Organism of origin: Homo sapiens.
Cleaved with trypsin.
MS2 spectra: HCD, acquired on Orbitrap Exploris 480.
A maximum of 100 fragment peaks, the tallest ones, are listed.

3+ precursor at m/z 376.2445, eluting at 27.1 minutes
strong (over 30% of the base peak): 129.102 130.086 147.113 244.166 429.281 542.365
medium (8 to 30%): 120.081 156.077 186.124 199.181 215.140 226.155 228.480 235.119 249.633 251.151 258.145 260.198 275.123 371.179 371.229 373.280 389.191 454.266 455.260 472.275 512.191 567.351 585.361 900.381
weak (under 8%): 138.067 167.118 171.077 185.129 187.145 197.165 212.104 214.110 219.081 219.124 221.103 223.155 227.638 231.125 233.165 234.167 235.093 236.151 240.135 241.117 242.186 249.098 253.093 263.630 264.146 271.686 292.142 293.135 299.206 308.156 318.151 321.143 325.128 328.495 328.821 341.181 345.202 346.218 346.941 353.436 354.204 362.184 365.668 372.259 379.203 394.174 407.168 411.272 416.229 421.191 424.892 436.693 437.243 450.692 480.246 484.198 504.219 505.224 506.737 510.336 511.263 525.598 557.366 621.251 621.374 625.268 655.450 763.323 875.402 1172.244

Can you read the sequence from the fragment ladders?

Precursor at m/z 376.2445 and 3+, hence neutral mass 1125.712 Da.

y ladder as read from the C-terminus, with water plus a proton (19.018) as the base:
y1 147.113: +128.095 = K
y2 244.166: +97.053 = P
y3 372.259: +128.093 = K
y4 429.281: +57.022 = G
y5 542.365: +113.084 = L/I
y6 655.450: +113.085 = L/I
Gap from the last y ion to MH+: 471.27 = an unresolved gap

The b series goes from the N-terminus, and its starting value is a proton (1.007):
b2 258.145: +257.138 = a gap, perhaps E + K, or R + T
b3 371.229: +113.084 = L/I
b4 472.275: +101.046 = T
b5 585.361: +113.086 = L/I

Result: (257.138 Da)LTLLGKPK, incomplete where a mass is shown. Read L as L or I.

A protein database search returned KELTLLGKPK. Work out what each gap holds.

- KE: calculated 257.138, observed 257.138
Whole peptide: calculated 1125.712 Da, measured 1125.712.

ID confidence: 0.99
Matched peaks: 129.102 y1-H2O, 130.086 y1-NH3, 147.113 y1, 186.124 internal GK, 187.145 internal LT-CO, 215.140 internal LT, 226.155 y2-H2O, 227.638 b4-H2O 2+, 240.135 b2-H2O, 241.117 b2-NH3, 244.166 y2, 258.145 b2, 271.686 y5 2+, 299.206 internal LGK, 354.204 b3-NH3, 371.229 b3, 372.259 y3, 411.272 y4-H2O, 429.281 y4, 454.266 b4-H2O, 472.275 b4, 542.365 y5, 557.366 a5, 567.351 b5-H2O, 585.361 b5, 655.450 y6